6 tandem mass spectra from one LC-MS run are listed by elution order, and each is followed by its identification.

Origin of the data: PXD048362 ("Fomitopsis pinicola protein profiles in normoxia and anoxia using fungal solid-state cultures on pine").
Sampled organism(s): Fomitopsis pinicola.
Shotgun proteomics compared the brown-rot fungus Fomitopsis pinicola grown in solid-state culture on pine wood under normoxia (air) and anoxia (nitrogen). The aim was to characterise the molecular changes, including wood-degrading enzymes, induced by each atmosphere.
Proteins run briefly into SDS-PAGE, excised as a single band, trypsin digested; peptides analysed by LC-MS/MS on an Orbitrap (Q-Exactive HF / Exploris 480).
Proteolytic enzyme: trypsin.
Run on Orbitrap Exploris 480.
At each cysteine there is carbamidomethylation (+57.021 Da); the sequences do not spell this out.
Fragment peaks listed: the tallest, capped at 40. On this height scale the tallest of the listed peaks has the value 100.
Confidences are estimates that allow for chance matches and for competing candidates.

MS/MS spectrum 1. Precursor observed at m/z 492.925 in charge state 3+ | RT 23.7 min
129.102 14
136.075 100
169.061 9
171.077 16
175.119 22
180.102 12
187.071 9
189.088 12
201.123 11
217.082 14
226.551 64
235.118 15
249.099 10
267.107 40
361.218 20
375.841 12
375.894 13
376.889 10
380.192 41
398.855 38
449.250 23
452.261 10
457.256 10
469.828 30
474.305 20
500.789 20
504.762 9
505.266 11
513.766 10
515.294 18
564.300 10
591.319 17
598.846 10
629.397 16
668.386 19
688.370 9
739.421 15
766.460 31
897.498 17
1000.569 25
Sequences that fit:
- TDIM[Oxidation]PHHEVLLR 99%
Matched peaks:
mz,ion
175.12,y1
189.09,a2
217.08,b2
452.26,y7²⁺
500.79,y8²⁺
629.40,y5
766.46,y6
1000.57,y8
Likely co-fragmented peptide: EGYTEGTAGHISVR [z=3] - b2 187.07, y3 361.22, y4 474.31, y6 668.39, y7 739.42

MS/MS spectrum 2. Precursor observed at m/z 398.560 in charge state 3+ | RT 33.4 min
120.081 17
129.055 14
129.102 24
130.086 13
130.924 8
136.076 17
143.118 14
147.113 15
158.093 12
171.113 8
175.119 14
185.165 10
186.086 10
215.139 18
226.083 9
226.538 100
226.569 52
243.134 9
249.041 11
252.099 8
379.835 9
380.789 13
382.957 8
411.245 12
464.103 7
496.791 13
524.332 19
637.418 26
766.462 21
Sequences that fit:
- IENAELLHVR 99%
Matched peaks:
mz,ion
158.09,y1-NH3
175.12,y1
215.14,a2
243.13,b2
411.25,y3
524.33,y4
637.42,y5
766.46,y6

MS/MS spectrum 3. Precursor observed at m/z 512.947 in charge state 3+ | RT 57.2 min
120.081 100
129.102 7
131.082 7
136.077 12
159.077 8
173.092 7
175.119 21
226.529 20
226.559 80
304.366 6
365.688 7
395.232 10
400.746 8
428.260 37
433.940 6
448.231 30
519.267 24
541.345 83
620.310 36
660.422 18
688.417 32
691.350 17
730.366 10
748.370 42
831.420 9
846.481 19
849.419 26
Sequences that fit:
- RGTLLFTGATASWR 99%
Matched peaks:
mz,ion
120.08,imm(F)
131.08,internal-GT-CO
159.08,internal-GT
173.09,internal-AT
175.12,y1
365.69,y7-H2O²⁺
395.23,b7²⁺
428.26,b4
448.23,y3
519.27,y4
541.35,b5
620.31,y5
688.42,b6
691.35,y6
730.37,y7-H2O
748.37,y7
846.48,b8
849.42,y8

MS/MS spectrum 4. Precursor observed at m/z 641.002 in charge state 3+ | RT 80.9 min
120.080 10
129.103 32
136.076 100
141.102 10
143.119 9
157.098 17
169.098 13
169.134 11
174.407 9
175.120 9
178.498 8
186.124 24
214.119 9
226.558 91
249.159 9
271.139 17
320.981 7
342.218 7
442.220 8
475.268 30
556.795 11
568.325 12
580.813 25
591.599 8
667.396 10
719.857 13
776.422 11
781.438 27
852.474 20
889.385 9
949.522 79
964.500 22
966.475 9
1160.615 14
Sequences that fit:
- GVNVIYDPVGMIKDCLK 90%
Matched peaks:
mz,ion
129.10,a2
136.08,imm(Y)
157.10,b2
271.14,b3
580.81,y10²⁺
719.86,y12²⁺
776.42,y6
964.50,y8
1160.62,y10
Likely co-fragmented peptide: GLYPANVVFFR [z=2] - y1 175.12, y4 568.33, y5 667.40, y6 781.44, y7 852.47, y8 949.52

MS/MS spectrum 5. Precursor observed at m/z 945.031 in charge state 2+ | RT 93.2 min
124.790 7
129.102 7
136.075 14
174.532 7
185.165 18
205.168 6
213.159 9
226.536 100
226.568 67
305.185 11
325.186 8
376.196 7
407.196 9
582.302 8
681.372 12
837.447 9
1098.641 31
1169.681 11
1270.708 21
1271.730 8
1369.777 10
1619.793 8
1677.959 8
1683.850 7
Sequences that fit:
- LVGSYVTAPLNWAVITGK 90%
Matched peaks:
mz,ion
129.10,y1-H2O
136.08,imm(Y)
185.17,a2
213.16,b2
305.19,y3
325.19,internal-PLN
407.20,internal-VGSY
582.30,internal-PLNWA
681.37,internal-PLNWAV
1098.64,y10
1169.68,y11
1270.71,y12
1369.78,y13

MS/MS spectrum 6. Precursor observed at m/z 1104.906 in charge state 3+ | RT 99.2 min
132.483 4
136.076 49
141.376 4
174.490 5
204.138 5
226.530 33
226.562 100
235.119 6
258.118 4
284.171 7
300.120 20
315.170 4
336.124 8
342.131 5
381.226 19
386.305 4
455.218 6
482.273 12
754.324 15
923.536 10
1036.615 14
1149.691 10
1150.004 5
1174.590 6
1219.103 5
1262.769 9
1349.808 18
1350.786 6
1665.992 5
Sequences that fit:
- DGYPSDPDEIFLTAGASAGVSLLLNTLITPHK 90%
Matched peaks:
mz,ion
136.08,imm(Y)
284.17,y2
300.12,internal-PSD
336.12,b3
342.13,internal-PDE
381.23,y3
482.27,y4
923.54,y8
1036.62,y9
1149.69,y10
1262.77,y11
1349.81,y12